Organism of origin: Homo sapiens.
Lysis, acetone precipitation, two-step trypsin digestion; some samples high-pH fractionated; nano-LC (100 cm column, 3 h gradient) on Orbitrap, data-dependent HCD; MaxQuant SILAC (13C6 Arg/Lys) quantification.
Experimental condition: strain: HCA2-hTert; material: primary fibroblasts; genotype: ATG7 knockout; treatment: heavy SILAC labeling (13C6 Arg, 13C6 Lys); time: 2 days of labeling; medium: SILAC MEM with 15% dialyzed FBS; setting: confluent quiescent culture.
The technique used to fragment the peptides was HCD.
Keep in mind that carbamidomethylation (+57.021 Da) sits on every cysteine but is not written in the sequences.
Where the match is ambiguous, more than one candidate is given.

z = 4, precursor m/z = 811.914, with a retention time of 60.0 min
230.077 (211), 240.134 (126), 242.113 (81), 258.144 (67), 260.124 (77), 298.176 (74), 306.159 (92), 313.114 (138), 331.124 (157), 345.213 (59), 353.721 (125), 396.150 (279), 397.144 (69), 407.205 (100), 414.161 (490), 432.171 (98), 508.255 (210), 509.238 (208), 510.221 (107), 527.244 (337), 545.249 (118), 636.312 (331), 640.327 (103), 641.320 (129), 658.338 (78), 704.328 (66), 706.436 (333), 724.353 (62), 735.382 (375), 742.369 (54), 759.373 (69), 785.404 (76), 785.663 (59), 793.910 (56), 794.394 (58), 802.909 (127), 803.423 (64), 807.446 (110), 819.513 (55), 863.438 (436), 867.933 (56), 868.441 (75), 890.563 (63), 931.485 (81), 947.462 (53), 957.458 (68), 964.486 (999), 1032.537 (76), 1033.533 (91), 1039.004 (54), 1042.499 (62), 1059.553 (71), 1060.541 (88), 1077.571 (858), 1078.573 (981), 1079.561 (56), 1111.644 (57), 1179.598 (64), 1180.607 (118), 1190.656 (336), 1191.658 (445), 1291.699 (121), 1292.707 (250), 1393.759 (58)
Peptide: (+42.01)-HLDTTQQMIANSLKDNTTLLTQVQTTMR
How sure: 0.90
Other candidates: -
Mods: acetylation on the N-terminus; Elemental formula: C135H230N40O48S2; Calculated monoisotopic mass: 3243.6228 Da; Matched intensity: 58%; Bond coverage: 12 of 27; Species: Homo sapiens; Order not shown by the fragments: H1-T4, T5-A10, N11-T17, M27-R28
Peaks accounted for: 230.077 [DN internal]; 306.159 [y2]; 313.114 [DNT-H2O internal]; 331.124 [DNT internal]; 407.205 [y3]; 432.171 [DNTT internal]; 508.255 [y4]; 509.238 [b4]; 636.312 [y5]; 735.382 [y6]; 863.438 [y7]; 947.462 [y8-NH3]; 964.486 [y8]; 1032.537 [y18^2]; 1059.553 [y9-H2O]; 1060.541 [y9-NH3]; 1077.571 [y9]; 1078.573 [y9 13C]; 1190.656 [y10]; 1191.658 [y10 13C]; 1291.699 [y11]